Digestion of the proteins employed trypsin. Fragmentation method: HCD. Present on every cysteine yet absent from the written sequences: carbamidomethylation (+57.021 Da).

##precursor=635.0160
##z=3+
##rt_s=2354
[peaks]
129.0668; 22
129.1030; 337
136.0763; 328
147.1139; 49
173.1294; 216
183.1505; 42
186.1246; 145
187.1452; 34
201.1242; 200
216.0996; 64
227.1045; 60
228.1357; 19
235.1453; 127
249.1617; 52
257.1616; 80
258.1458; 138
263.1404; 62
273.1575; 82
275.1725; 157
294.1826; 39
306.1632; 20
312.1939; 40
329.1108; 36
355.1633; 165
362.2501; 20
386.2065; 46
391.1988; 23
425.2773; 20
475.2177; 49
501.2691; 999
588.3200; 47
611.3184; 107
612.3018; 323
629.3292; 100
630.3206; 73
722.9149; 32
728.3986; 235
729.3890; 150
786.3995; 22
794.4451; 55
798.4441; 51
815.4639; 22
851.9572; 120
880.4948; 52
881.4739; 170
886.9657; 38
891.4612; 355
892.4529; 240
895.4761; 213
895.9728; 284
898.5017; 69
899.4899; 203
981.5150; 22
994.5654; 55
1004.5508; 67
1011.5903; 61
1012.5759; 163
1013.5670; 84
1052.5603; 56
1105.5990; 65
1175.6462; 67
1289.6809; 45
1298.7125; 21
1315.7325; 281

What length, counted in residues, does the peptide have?
Length: 17 residues.

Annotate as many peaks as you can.
129.1030 y1-H2O+, 136.0763 Imm-Y, 147.1139 y1+, 173.1294 a2+, 186.1246 internal GK, 201.1242 b2+, 227.1045 internal PE, 228.1357 internal VQ, 235.1453 internal YV-CO, 257.1616 y2-H2O+, 258.1458 y2-NH3+, 263.1404 internal YV, 273.1575 internal SGK, 275.1725 y2+, 294.1826 internal PLT-H2O, 306.1632 y5-H2O++, 312.1939 internal PLT, 355.1633 internal QPE, 386.2065 y3-H2O+, 391.1988 internal YVQ, 425.2773 internal PLTI, 501.2691 y4+, 588.3200 b11++, 611.3184 y5-H2O+, 612.3018 y5-NH3+, 629.3292 y5+, 728.3986 y6+, 794.4451 y14++, 798.4441 b8+, 851.9572 y15++, 881.4739 b9-H2O+, 886.9657 y16-NH3++, 891.4612 y7+, 895.4761 y16++, 895.9728 y16++ iso1, 899.4899 b9+, 994.5654 b10-H2O+, 1004.5508 y8+, 1012.5759 b10+, 1105.5990 y9+, 1175.6462 b11+, 1298.7125 y11-NH3+, 1315.7325 y11+

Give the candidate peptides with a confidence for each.
ISN[Deamidated]SGKPLTIYVQPEQK
Confidence in the match: confident, 99%

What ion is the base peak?
At m/z 501.2691: y4+, corresponding to the last 4 residues (PEQK), charge 1+.

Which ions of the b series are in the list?
b2, b8, b9, b10 and b11.

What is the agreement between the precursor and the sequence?
The m/z should be 635.0106 in theory, so the error is +8.6 ppm.